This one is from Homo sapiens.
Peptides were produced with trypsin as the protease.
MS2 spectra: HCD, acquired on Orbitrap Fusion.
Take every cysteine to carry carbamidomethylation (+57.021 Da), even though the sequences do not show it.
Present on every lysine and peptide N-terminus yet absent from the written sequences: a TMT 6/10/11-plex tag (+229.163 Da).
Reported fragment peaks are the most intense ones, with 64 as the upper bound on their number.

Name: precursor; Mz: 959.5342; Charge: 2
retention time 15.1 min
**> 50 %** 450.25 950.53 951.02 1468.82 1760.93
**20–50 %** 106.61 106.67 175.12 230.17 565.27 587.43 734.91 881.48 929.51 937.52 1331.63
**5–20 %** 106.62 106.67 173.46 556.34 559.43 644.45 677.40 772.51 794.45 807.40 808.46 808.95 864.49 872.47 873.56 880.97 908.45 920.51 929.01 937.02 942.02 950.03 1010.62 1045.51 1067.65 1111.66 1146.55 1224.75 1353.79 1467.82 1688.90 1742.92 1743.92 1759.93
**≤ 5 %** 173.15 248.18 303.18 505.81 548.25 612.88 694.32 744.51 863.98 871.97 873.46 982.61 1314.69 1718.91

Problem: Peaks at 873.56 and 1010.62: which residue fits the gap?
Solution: The gap equals 137.06 and corresponds to histidine (H), which has a residue mass of 137.06.

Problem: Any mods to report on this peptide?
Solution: No, none to report.

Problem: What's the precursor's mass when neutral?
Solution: Result 1917.054 Da; calc: (m/z − 1.00728) × 2.

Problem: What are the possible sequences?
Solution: {"KGQTHTLEDFQR": "99%"}

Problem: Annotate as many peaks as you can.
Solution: y1 175.12, y2 303.18, y3 450.25, y4 565.27, y5 694.32, y6 807.40, y7 908.45, y8 1045.51, y9 1146.55, y11 1331.63, b1 587.43, b2 644.45, b3 772.51, b4 873.56, b5 1010.62, b6 1111.66, b6^2+ 556.34, b7 1224.75, b7^2+ 612.88, b8 1353.79, b8^2+ 677.40, b9 1468.82, b9^2+ 734.91, b11^2+ 872.47, y4-NH3 548.25, a1 559.43, a3 744.51, a5 982.61, precursor-H2O^2+ 950.53, precursor-NH3^2+ 951.02, tag ion 230.17

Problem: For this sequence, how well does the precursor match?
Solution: The calculated value is m/z 959.5310, and the resulting error is +3.4 ppm.

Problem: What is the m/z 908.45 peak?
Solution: m/z 908.45 corresponds to y7, i.e. the last 7 residues (TLEDFQR), charge 1+.

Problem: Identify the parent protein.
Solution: 3-hydroxyacyl-CoA dehydrogenase type-2 (HSD17B10, Q99714), residues 105 to 116.